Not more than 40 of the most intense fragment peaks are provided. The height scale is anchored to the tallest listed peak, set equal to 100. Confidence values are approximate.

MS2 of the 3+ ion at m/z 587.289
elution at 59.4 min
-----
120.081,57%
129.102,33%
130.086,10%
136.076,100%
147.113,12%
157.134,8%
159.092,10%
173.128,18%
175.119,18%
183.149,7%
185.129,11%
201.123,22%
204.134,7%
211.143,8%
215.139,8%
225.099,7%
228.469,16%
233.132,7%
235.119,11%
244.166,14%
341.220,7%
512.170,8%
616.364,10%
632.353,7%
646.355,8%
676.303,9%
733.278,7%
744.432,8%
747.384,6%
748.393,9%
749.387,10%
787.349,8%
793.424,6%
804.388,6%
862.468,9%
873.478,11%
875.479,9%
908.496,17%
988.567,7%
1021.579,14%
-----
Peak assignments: y1 = 147.113, y2 = 204.134, b5 = 646.355, b6 = 793.424, y1-H2O = 129.102, y1-NH3 = 130.086, y7-NH3 = 787.349, imm(F) = 120.081, imm(Y) = 136.076
Best match: KFLQEFYQDDELGK - 0.90
Chemical formula: C81H118N18O26
Monoisotopic mass: 1758.8465 Da
Share of listed intensity explained: 43%
Backbone bonds with an ion: 4 of 13
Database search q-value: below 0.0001
From protein: DNA replication licensing factor MCM7 (MCM7, P33993)
Residues: 15-28
Order not shown by the fragments: K1-E5, Y7-L12

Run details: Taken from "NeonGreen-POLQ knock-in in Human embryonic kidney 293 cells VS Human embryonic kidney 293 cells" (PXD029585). The specimen is from Homo sapiens. Experimental condition: strain: HEK-293T; material: nuclear extract; extract: mNeonGreen-Trap immunoprecipitation. The sample was digested using trypsin. Spectra from Orbitrap Exploris 480, fragmentation method HCD.